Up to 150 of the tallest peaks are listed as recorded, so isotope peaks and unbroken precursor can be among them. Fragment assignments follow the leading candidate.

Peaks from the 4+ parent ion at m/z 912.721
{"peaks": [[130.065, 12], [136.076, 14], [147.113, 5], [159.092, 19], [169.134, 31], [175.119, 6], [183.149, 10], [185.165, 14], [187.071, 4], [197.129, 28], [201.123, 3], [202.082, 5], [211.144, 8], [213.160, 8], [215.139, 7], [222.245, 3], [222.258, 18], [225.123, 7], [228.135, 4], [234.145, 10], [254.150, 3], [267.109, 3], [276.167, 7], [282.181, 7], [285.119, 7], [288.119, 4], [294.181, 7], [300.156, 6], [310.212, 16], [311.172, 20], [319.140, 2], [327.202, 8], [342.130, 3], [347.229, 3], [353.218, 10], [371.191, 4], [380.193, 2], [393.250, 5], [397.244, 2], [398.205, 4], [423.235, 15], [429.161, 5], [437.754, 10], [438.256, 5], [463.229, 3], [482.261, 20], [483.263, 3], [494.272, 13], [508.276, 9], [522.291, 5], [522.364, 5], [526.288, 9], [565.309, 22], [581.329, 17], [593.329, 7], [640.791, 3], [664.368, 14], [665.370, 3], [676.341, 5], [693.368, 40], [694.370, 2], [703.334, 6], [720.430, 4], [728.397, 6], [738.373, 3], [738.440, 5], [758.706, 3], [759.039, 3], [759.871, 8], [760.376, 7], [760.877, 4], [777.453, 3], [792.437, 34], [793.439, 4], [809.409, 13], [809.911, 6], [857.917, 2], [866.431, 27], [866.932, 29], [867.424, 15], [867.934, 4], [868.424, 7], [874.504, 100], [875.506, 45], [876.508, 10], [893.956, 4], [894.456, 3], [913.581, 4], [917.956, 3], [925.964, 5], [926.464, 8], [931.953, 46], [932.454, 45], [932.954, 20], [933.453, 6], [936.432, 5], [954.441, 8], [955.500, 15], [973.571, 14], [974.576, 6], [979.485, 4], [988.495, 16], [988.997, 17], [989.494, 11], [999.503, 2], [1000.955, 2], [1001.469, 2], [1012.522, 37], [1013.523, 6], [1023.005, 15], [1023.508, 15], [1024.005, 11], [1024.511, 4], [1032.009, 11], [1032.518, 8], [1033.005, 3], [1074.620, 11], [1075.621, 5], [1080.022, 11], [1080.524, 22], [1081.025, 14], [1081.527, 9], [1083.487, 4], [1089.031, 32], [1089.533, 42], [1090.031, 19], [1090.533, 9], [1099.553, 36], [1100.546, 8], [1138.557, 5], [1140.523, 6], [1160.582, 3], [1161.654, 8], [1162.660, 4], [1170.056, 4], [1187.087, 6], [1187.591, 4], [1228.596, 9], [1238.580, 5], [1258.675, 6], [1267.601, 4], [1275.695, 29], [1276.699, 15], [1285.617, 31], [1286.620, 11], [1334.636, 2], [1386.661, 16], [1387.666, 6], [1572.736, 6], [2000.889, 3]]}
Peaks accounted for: [(136.076, "Imm-Y"), (147.113, "y1"), (183.149, "int. PI-CO"), (185.165, "int. LV-CO"), (197.129, "y3^2+"), (201.123, "int. IS"), (202.082, "int. SN"), (211.144, "int. PI"), (213.160, "int. LV"), (215.139, "b2"), (282.181, "int. PIA"), (294.181, "y2"), (300.156, "int. AEV"), (310.212, "int. VPI"), (311.172, "int. NPV"), (327.202, "int. LVN"), (353.218, "int. PIAA"), (371.191, "int. AAEV"), (393.250, "y3"), (398.205, "int. SNPV"), (437.754, "y8^2+"), (438.256, "y8^2+ 13C"), (482.261, "int. PIAAE"), (483.263, "int. PIAAE 13C"), (522.291, "y4"), (581.329, "y11^2+"), (593.329, "y5"), (664.368, "y6"), (665.370, "y6 13C"), (703.334, "b13^2+"), (758.706, "b21^3+"), (759.039, "b21^3+ 13C"), (759.871, "b14^2+"), (760.376, "b14^2+ 13C"), (760.877, "b14^2+ 13C2"), (777.453, "y7"), (809.409, "b15^2+"), (809.911, "b15^2+ 13C"), (857.917, "b16-NH3^2+"), (866.431, "b16^2+"), (866.932, "b16^2+ 13C"), (874.504, "y8"), (875.506, "y8 13C"), (876.508, "y8 13C2"), (931.953, "b17^2+"), (932.454, "b17^2+ 13C"), (932.954, "b17^2+ 13C2"), (933.453, "b17^2+ 13C3"), (973.571, "y9"), (974.576, "y9 13C"), (979.485, "b18-H2O^2+"), (988.495, "b18^2+"), (988.997, "b18^2+ 13C"), (989.494, "b18^2+ 13C2"), (1023.005, "b19-H2O^2+"), (1023.508, "b19-H2O^2+ 13C"), (1024.005, "b19-H2O^2+ 13C2"), (1024.511, "b19-H2O^2+ 13C3"), (1032.009, "b19^2+"), (1032.518, "b19^2+ 13C"), (1074.620, "y10"), (1075.621, "y10 13C"), (1080.022, "b20-H2O^2+"), (1080.524, "b20-NH3^2+"), (1081.025, "b20-NH3^2+ 13C"), (1081.527, "b20-NH3^2+ 13C2"), (1089.031, "b20^2+"), (1089.533, "b20^2+ 13C"), (1090.031, "b20^2+ 13C2"), (1090.533, "b20^2+ 13C3"), (1161.654, "y11"), (1162.660, "y11 13C"), (1187.087, "b22^2+"), (1187.591, "b22^2+ 13C"), (1258.675, "y12-NH3"), (1275.695, "y12"), (1276.699, "y12 13C")]
Assignment: TLCTAISKYCPH[+15.9949]ALVNMISNPVNSTVPIAAEVFK
Chance of being right: 0.80
Alternative assignments: TLCTAISKYCP[+15.9949]HALVNMISNPVNSTVPIAAEVFK (0.20)
The peaks do not settle the modification site.
Protein: Malate dehydrogenase (KK1_014685, A0A151SWU6) | Organism: Cajanus cajan

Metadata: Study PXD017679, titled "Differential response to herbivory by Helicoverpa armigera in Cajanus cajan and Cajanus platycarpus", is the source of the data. Sample source (organism): Cajanus cajan. Experimental condition: material: leaf. Protease for the digest: trypsin. For these measurements the instrument was Q Exactive HF.